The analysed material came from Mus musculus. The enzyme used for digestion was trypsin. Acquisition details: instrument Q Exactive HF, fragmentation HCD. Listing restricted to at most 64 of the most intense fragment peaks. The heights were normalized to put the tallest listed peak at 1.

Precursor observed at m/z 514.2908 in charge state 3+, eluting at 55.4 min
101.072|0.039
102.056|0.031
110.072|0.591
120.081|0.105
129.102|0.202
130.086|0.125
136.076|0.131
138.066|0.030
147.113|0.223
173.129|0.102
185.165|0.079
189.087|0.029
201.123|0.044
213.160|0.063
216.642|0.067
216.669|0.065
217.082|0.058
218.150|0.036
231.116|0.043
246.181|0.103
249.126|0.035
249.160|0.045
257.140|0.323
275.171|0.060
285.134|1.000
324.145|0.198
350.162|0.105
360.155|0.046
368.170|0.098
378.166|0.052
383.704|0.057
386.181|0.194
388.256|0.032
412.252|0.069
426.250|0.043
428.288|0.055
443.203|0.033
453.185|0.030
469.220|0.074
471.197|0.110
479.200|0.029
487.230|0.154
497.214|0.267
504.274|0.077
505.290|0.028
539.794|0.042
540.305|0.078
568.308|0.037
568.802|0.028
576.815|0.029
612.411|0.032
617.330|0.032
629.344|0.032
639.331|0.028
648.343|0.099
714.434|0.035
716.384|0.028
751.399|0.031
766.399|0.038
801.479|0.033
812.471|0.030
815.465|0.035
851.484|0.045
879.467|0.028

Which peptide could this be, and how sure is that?
LVRLMTHLDTDVK [near certain]

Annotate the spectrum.
  147.113 y1
  246.181 y2
  213.160 b2
  714.434 b6
  851.484 b7
  426.250 b7^2
  540.305 b9^2
  648.343 b11^2
  129.102 y1-18
  130.086 y1-17
  639.331 b11-18^2
  185.165 a2
  110.072 Imm-H

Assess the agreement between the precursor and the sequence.
Using the theoretical m/z of 514.2887, one obtains an error of +4.1 ppm.